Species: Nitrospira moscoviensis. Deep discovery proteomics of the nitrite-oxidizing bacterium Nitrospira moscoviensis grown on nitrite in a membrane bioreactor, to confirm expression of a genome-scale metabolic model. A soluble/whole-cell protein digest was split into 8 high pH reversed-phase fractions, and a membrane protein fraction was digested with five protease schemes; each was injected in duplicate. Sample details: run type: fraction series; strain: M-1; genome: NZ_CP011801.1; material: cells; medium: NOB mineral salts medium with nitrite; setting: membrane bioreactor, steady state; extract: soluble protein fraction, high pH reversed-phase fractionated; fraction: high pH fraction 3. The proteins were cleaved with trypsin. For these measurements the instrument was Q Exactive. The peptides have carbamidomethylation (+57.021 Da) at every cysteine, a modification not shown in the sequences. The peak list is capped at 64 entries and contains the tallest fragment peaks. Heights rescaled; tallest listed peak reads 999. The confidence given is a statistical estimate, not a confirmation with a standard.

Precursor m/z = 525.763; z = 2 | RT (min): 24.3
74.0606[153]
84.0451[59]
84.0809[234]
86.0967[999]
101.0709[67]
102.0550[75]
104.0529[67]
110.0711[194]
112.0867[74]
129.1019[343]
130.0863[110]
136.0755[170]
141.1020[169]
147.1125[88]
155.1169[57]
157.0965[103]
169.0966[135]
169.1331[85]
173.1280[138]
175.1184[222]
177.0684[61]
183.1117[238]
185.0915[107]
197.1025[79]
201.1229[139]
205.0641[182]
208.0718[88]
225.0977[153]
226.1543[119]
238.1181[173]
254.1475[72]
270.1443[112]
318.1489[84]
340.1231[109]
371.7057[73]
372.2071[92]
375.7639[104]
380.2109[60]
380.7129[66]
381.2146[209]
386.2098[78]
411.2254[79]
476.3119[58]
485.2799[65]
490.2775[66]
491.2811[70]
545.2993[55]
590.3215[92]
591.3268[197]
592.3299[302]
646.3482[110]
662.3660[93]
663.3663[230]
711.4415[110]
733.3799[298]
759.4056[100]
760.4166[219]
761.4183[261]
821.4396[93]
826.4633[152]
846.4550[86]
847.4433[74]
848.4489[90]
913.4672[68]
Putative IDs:
- M[+15.9949]GLSTEQIR (very strong)
Molecular formula: C42H75N13O16S
Matched intensity: 30%
Backbone bonds with an ion: 5 of 8
Source protein: Negative regulator of genetic competence ClpC/MecB (clpC, A0A0K2GD33)
Protein's organism: Nitrospira moscoviensis
Measured neutral mass: 1049.511 Da
Order taken from the database: M1-G2, E6-I8
Ion assignments: 175.12 = y1 | 545.30 = y4 | 646.35 = y5 | 733.38 = y6 | 846.46 = y7 | 205.06 = b2 | 318.15 = b3 | 254.15 = b3-CH4SO | 177.07 = a2 | 74.06 = imm(T) | 84.05 = imm(E-H2O) | 86.10 = imm(L/I) | 101.07 = imm(Q) | 102.06 = imm(E) | 104.05 = imm(M) | 112.09 = imm(R-NH3)